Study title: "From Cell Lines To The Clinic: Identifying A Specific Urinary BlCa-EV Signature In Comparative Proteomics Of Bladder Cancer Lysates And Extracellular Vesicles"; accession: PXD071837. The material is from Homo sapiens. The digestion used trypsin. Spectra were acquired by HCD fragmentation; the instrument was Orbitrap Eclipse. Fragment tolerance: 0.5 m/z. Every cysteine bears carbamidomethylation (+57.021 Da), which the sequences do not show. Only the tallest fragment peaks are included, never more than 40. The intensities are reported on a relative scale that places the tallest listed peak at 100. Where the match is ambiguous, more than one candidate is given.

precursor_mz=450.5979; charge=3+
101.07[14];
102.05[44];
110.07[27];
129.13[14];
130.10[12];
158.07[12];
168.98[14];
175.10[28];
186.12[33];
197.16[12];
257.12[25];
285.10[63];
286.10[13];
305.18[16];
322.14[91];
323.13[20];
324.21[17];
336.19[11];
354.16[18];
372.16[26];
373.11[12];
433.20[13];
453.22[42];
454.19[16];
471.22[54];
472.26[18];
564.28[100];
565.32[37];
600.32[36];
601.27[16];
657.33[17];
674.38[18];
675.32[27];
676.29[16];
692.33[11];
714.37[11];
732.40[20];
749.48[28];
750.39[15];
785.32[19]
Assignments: none made
Best match: none found